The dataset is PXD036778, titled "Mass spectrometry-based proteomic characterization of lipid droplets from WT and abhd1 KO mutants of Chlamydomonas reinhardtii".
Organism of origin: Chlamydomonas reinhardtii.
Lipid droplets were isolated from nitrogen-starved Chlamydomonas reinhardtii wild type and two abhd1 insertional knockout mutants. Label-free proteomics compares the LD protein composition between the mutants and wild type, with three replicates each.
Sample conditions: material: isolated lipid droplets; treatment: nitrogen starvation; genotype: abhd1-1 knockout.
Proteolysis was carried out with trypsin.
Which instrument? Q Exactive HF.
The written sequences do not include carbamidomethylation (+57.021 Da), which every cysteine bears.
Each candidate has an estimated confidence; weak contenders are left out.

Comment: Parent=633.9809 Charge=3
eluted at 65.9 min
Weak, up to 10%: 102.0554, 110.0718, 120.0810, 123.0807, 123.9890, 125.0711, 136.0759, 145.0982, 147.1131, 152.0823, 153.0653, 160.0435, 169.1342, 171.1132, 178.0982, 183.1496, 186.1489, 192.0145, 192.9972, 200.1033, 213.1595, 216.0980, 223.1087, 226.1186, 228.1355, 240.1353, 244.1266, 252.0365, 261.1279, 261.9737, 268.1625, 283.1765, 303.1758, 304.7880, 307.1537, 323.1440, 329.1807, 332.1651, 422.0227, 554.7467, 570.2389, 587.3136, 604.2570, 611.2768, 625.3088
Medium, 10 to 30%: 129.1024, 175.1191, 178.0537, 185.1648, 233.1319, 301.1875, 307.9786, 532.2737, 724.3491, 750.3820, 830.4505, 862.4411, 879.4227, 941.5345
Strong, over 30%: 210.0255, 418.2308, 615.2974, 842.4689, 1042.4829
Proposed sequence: M[+15.9949]LAANNKVYEAFNPSSK
Confidence: almost certain
Other contenders: none found
Theoretical neutral mass: 1898.9196 Da; Precursor error: +0.6 ppm; Cleavages seen: 8 of 16; Protein match: Uncharacterized protein (CHLRE_17g721300v5, A8J6F2); Residues: 95-111; Measured neutral mass: 1898.921 Da; Residues whose order the peaks leave open: M1-L2, A4-V8, A11-F12, P14-S16
Marked peaks: 102.0554 is imm(E) | 120.0810 is imm(F) | 129.1024 is y1-H2O | 136.0759 is imm(Y) | 147.1131 is y1 | 233.1319 is a2 | 261.1279 is b2 | 332.1651 is b3 | 418.2308 is y4 | 532.2737 is y5 | 750.3820 is y7 | 879.4227 is y8 | 1042.4829 is y9